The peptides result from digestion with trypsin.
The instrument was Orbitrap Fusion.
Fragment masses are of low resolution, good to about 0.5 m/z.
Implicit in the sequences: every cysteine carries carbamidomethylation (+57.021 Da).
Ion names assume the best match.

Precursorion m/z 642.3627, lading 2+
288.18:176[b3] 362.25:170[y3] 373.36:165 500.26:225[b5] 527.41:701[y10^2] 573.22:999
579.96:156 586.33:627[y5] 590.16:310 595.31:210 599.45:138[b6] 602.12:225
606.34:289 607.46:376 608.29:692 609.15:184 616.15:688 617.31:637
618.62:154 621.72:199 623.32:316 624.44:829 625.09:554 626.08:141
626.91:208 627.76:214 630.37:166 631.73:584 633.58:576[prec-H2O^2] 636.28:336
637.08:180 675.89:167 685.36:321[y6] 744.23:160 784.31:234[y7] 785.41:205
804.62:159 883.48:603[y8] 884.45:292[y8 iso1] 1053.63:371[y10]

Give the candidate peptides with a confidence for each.
MVGIVVVSHSQK, probability 99%

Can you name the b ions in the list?
b3, b5 and b6.

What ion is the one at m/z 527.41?
Peak at m/z 527.41, assigned y10^2: the last 10 residues (GIVVVSHSQK), charge 2+.

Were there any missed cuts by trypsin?
Missed cleavages: none.

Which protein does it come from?
phosphoenolpyruvate--glycerone phosphotransferase (dhaM, A0A0U3FW06), residues 1 to 12.